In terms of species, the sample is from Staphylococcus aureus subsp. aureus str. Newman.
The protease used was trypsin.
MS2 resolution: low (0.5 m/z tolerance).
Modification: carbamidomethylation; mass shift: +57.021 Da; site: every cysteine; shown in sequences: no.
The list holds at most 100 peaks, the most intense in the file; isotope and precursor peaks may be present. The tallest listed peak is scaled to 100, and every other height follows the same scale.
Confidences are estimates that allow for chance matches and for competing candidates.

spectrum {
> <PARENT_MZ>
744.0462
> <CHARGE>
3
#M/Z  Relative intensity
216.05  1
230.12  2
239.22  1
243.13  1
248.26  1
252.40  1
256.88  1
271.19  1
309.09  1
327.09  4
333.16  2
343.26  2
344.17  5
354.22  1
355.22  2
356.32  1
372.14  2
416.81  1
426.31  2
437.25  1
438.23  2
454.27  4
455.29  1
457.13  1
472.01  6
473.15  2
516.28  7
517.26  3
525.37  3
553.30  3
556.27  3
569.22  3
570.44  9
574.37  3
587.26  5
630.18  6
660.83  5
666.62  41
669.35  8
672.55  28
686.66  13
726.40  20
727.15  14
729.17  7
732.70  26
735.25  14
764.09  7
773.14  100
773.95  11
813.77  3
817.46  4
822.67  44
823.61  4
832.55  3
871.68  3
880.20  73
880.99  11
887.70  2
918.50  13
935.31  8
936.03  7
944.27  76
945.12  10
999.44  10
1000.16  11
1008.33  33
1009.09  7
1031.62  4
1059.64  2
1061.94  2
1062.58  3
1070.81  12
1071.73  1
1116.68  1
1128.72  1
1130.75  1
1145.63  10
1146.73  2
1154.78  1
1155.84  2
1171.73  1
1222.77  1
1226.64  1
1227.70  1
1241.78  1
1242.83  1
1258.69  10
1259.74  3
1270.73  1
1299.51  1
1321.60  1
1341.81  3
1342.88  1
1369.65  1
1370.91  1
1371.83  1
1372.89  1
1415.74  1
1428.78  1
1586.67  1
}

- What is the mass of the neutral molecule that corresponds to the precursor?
  That works out to 2229.117 Da: (m/z − 1.00728) × 3.

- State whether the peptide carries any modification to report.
  No.

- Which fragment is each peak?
  516.28: y4+; 832.55: y7+ +TSK; 1059.64: y9+ +VQ; 1258.69: y11+ +QA; 773.14: y14++ +ATN; 822.67: y15++ +V; 880.20: y16++ +D; 944.27: y17++ +Q; 1008.33: y18++ +Q; 672.55: y18+++; 344.17: b3+ +TNQ; 587.26: b5+ +QD; 764.09: y14-H2O++; 666.62: y18-H2O+++; 327.09: b3-NH3+; 454.27: b4-H2O+; 569.22: b5-H2O+; 669.35: b6-NH3+; 686.66: y12++ or b6+; 935.31: y17-H2O++ or y17-NH3++; 999.44: y18-H2O++ or y18-NH3++; 455.29: b4-H2O+ M+1; 1259.74: y11+ M+1

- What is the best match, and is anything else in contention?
  TNQQDVATNQAVQTSKPMIR, probability 0.99

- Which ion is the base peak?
  You are looking at y14++ at m/z 773.14, which corresponds to the last 14 residues (ATNQAVQTSKPMIR), charge 2+.

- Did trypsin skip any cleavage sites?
  No, none.